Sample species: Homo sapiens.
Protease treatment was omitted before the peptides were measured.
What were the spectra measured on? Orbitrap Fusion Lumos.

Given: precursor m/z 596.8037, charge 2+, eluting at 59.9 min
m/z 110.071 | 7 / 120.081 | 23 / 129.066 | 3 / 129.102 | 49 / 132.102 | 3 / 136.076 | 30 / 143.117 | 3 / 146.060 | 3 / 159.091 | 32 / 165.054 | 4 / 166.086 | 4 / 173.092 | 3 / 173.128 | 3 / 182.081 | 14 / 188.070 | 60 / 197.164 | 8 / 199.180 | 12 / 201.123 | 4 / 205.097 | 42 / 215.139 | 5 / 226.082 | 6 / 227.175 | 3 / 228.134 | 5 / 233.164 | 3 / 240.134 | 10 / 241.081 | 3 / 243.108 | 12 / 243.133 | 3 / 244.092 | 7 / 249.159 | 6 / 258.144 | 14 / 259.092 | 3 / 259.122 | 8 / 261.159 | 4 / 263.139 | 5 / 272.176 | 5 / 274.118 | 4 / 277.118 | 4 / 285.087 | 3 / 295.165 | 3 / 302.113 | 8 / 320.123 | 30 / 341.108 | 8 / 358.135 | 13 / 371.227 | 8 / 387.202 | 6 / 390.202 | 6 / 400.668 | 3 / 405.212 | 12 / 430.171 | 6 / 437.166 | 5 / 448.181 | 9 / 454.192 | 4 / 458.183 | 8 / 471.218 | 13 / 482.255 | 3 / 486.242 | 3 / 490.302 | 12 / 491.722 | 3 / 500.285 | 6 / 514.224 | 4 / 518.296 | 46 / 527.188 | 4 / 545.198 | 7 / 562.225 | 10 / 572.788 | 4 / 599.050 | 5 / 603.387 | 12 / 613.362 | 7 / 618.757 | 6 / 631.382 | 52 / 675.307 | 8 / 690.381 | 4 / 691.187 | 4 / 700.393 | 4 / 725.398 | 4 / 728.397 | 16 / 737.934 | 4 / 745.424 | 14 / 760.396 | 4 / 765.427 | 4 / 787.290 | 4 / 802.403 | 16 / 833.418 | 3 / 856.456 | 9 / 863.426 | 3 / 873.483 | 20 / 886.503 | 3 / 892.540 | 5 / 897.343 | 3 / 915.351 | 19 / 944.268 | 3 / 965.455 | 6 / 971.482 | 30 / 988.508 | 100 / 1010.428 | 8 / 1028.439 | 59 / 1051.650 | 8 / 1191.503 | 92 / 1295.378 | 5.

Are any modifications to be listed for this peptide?
No modification to report.

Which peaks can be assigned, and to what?
- imm. F, 120.081
- imm. W, 159.091
- int. IL-CO, 199.180
- y1, 205.097
- int. IL, 227.175
- int. LN, 228.134
- int. FI-CO, 233.164
- b2-H2O, 240.134
- int. NQ, 243.108
- int. QD, 244.092
- b2, 258.144
- int. FI, 261.159
- int. EF, 277.118
- y2-H2O, 302.113
- y2, 320.123
- int. NQD, 358.135
- b3-H2O, 387.202
- int. EFI, 390.202
- b3, 405.212
- y3-H2O, 430.171
- y3, 448.181
- int. LNQD, 471.218
- b8-NH3++, 486.242
- a4, 490.302
- b4-H2O, 500.285
- b4, 518.296
- y4-NH3, 545.198
- y4, 562.225
- a5, 603.387
- b5, 631.382
- y5, 675.307
- b6-NH3, 728.397
- b6, 745.424
- b7-NH3, 856.456
- b7, 873.483
- b8-NH3, 971.482
- b8, 988.508

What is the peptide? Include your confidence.
KEFILNQDW
Probability correct: 0.99